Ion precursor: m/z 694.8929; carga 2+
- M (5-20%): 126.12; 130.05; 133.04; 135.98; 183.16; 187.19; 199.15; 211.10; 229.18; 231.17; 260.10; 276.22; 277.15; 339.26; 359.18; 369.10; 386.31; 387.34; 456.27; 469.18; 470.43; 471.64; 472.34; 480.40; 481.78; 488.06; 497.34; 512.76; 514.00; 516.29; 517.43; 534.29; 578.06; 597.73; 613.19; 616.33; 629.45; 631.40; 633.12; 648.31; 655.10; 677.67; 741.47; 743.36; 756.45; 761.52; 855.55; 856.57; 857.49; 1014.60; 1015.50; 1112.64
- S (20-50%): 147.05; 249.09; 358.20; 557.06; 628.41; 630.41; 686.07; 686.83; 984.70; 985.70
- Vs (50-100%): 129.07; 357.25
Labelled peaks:
  147.05 y1
  260.10 y2
  357.25 y3
  470.43 y4
  628.41 y6
  741.47 y7
  855.55 y8
  984.70 y9
  1112.64 y10
  557.06 y10(2+)
  277.15 b2
  534.29 b4
  648.31 b5
  761.52 b6
  129.07 y1-H2O
  339.26 y3-H2O
  387.34 b3-H2O
  516.29 b4-H2O
  743.36 b6-H2O
  1014.60 b9-H2O
  1015.50 b9-NH3
  249.09 a2
  630.41 y11(2+) or b5-H2O
  686.07 prec-H2O(2+)
  358.20 y3 isotope
  517.43 b4-H2O isotope
  985.70 y9 isotope
Leading candidate: EFKENISALPLK
Match confidence: very strong
Modifications: none
Calculated monoisotopic mass: 1387.7711 Da
Share of listed intensity explained: 63%
Bonds covered: 9 of 11
From protein: Peptidase S74 domain-containing protein (Ccel_1519, B8I245)
Location: 1814-1825
Protein's organism: Ruminiclostridium cellulolyticum
Measured neutral mass: 1387.771 Da
Order taken from the database: E1-F2, S7-A8

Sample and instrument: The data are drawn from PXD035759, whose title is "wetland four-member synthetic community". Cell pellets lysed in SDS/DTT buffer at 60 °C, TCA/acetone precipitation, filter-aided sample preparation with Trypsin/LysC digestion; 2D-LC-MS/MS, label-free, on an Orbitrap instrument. The sample: organism: Ruminiclostridium cellulolyticum + Desulfovibrio vulgaris + Methanospirillum hungatei + Methanosaeta concilii; strain: H10 + Hildenborough + JF-1 + GP6; material: cells (quad-culture cell pellet); medium: modified VM medium with 10 g/L cellulose. The digestion used trypsin. Precursors were fragmented using HCD; instrument: LTQ Orbitrap Elite. Fragment m/z values are accurate only to about 0.5.